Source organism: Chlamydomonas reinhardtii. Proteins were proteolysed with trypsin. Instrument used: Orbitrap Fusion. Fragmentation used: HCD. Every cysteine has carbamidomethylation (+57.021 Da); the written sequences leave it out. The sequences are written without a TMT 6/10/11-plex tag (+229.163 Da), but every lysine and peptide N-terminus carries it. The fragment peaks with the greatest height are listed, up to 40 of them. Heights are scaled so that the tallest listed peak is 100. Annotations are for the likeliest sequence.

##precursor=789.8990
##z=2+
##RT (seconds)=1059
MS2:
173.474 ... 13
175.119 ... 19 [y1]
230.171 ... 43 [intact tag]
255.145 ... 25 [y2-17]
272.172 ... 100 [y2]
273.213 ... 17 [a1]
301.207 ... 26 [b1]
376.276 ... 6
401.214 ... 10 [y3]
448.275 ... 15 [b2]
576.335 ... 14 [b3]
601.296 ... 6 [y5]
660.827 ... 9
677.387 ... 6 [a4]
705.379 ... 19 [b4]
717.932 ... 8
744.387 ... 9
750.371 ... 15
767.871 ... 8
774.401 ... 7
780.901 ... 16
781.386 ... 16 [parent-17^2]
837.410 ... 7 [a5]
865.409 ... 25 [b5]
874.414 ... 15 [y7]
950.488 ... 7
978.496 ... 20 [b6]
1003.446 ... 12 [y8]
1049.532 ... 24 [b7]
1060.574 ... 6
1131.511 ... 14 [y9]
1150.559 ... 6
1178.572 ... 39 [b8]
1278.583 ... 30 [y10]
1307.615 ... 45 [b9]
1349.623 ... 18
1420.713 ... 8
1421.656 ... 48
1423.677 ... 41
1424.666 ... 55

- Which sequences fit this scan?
  1) AFQECLAEEPR, 0.90

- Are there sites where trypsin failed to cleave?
  Missed cleavages: none.

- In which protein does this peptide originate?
  Tr-type G domain-containing protein (CHLRE_06g284750v5, A0A2K3DPW5), residues 131 to 141.